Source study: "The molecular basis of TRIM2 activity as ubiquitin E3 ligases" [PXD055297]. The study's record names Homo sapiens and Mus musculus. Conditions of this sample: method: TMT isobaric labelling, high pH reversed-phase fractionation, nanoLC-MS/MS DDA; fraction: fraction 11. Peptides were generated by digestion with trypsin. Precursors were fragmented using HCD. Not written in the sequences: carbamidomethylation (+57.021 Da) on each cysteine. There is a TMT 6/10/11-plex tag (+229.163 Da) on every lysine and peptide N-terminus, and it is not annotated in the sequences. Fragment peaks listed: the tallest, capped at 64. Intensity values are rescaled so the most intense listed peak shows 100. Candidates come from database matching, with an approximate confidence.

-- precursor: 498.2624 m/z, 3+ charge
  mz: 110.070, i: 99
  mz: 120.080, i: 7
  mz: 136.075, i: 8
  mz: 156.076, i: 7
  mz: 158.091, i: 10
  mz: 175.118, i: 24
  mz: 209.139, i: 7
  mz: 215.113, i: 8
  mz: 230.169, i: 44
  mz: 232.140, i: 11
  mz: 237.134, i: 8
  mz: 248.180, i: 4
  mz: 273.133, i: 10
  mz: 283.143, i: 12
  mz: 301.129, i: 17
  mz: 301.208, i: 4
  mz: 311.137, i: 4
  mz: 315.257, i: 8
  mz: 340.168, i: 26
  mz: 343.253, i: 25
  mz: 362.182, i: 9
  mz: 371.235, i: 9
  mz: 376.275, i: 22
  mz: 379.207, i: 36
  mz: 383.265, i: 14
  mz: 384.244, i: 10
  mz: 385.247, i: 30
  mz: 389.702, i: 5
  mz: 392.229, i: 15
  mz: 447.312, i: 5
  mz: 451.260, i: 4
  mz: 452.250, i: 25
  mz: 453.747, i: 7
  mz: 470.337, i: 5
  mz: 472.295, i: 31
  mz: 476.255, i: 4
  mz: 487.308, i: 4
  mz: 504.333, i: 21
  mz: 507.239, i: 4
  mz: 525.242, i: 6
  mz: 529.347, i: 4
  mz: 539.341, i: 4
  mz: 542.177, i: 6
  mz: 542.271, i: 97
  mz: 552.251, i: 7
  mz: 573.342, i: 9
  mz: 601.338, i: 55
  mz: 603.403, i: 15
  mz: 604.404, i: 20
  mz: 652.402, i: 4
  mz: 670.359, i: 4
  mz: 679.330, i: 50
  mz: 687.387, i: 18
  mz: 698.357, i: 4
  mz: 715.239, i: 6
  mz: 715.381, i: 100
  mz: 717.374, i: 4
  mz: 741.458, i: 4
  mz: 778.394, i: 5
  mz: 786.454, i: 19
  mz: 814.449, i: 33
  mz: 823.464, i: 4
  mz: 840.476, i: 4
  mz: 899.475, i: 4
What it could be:
- LEENVHYFGR, probability 99%
Modifications: only the fixed ones; Calculated mass: 1491.7673 Da; Error: -1.3 ppm; Protein match: Complex I assembly factor ACAD9, mitochondrial (Acad9, Q8JZN5); Position in protein: 505-514; Taxon: Mus musculus
Peak identities:
  mz: 110.070, i: 99, id: immonium H
  mz: 120.080, i: 7, id: immonium F
  mz: 136.075, i: 8, id: immonium Y
  mz: 156.076, i: 7, id: ?
  mz: 158.091, i: 10, id: y1-17
  mz: 175.118, i: 24, id: y1
  mz: 209.139, i: 7, id: internal-VH-28
  mz: 215.113, i: 8, id: y2-17
  mz: 230.169, i: 44, id: whole tag
  mz: 232.140, i: 11, id: y2
  mz: 237.134, i: 8, id: internal-VH
  mz: 248.180, i: 4, id: ?
  mz: 273.133, i: 10, id: internal-HY-28
  mz: 283.143, i: 12, id: internal-YF-28
  mz: 301.129, i: 17, id: internal-HY
  mz: 301.208, i: 4, id: ?
  mz: 311.137, i: 4, id: internal-YF
  mz: 315.257, i: 8, id: a1
  mz: 340.168, i: 26, id: y5^2+
  mz: 343.253, i: 25, id: b1
  mz: 362.182, i: 9, id: y3-17
  mz: 371.235, i: 9, id: ?
  mz: 376.275, i: 22, id: ?
  mz: 379.207, i: 36, id: y3
  mz: 383.265, i: 14, id: ?
  mz: 384.244, i: 10, id: ?
  mz: 385.247, i: 30, id: ?
  mz: 389.702, i: 5, id: y6^2+
  mz: 392.229, i: 15, id: ?
  mz: 447.312, i: 5, id: ?
  mz: 451.260, i: 4, id: ?
  mz: 452.250, i: 25, id: ?
  mz: 453.747, i: 7, id: ?
  mz: 470.337, i: 5, id: ?
  mz: 472.295, i: 31, id: b2
  mz: 476.255, i: 4, id: b6^2+
  mz: 487.308, i: 4, id: ?
  mz: 504.333, i: 21, id: ?
  mz: 507.239, i: 4, id: ?
  mz: 525.242, i: 6, id: y4-17
  mz: 529.347, i: 4, id: ?
  mz: 539.341, i: 4, id: ?
  mz: 542.177, i: 6, id: ?
  mz: 542.271, i: 97, id: y4
  mz: 552.251, i: 7, id: ?
  mz: 573.342, i: 9, id: a3
  mz: 601.338, i: 55, id: b3
  mz: 603.403, i: 15, id: ?
  mz: 604.404, i: 20, id: ?
  mz: 652.402, i: 4, id: ?
  mz: 670.359, i: 4, id: ?
  mz: 679.330, i: 50, id: y5
  mz: 687.387, i: 18, id: a4
  mz: 698.357, i: 4, id: b4-17
  mz: 715.239, i: 6, id: ?
  mz: 715.381, i: 100, id: b4
  mz: 717.374, i: 4, id: ?
  mz: 741.458, i: 4, id: ?
  mz: 778.394, i: 5, id: y6
  mz: 786.454, i: 19, id: a5
  mz: 814.449, i: 33, id: b5
  mz: 823.464, i: 4, id: ?
  mz: 840.476, i: 4, id: ?
  mz: 899.475, i: 4, id: ?